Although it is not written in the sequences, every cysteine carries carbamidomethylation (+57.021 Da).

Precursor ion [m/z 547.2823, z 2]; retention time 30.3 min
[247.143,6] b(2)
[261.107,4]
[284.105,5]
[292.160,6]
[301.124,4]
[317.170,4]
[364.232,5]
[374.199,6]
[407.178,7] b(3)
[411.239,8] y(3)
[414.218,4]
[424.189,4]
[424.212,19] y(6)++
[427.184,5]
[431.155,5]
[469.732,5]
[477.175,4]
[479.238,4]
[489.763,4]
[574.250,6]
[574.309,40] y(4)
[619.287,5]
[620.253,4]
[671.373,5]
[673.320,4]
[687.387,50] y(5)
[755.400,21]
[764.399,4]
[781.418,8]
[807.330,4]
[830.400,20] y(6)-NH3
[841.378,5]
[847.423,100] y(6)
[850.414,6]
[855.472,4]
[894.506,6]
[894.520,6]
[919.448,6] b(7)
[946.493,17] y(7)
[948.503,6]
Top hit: FVCIYHVR [99%]
Mods: only the fixed ones
Elemental formula: C51H76N14O11S
Mass error: -3.5 ppm
Matched intensity: 63%
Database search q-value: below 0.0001
From protein: Periodic tryptophan protein 2 homolog (PWP2, Q15269)
Location: 628-635
Organism: Homo sapiens
Measured neutral mass: 1092.550 Da
Order not fixed by the main ion series: H6-V7

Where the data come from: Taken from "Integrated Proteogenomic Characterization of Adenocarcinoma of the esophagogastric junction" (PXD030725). The sample was obtained from Homo sapiens. Proteomic and phosphoproteomic profiling of esophagogastric junction adenocarcinoma tumors and paired normal adjacent tissues from patients. The design supports tumor versus normal adjacent tissue comparisons and comparison of proteomic subtypes among tumors. Experimental condition: material: esophagogastric junction tissue. Digestion protease: trypsin. Data acquired on autoflex.